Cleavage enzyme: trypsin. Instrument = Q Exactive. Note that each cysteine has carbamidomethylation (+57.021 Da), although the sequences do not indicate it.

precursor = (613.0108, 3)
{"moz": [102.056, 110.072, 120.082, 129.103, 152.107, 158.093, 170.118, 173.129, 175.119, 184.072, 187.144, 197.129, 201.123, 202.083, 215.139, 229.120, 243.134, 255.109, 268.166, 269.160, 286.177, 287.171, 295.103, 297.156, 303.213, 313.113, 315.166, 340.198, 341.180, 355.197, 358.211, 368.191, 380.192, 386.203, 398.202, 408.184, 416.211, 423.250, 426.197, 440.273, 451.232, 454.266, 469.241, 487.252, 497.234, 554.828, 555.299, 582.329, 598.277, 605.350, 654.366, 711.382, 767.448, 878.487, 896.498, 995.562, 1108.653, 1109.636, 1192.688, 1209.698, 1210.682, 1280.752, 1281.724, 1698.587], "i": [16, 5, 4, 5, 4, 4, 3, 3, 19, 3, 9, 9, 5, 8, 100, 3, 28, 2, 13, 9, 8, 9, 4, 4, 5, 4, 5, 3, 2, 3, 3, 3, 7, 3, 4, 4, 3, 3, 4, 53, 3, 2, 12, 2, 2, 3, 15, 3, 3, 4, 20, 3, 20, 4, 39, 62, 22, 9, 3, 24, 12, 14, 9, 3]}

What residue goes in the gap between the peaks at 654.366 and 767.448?
The spacing of 113.082 matches leucine or isoleucine (L/I), whose residue mass is 113.084.

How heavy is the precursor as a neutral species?
Taking the proton mass 1.00728 off the m/z and then multiplying by 3 gives 1836.011 Da.

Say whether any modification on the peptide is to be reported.
No.

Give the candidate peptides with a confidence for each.
LEGGSLATIVEIVDHKR
Confidence in the match: 99%

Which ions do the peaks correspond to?
a2: 215.139
y8: 995.562
y3: 440.273
y7: 896.498
b2: 243.134
y10: 1209.698
y9: 1108.653
y5: 654.366
y6: 767.448
y1: 175.119
imm E: 102.056
y4: 555.299
internal LAT-18: 268.166
internal GGS: 202.083
internal LAT: 286.177
imm H: 110.072
internal SL: 201.123
y2: 303.213
internal GGSL: 315.166
y10^2+: 605.350
y7-18: 878.487
y1-17: 158.093
b5-18: 426.197
y3-17: 423.250
internal SL-28: 173.129
internal VE: 229.120
y9^2+: 554.828
internal GGS-18: 184.072

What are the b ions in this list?
b2.

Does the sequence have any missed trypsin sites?
Yes: after K16 (1 in all).

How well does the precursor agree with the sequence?
The mass error is 0.0 ppm, as the calculated m/z is 613.0108.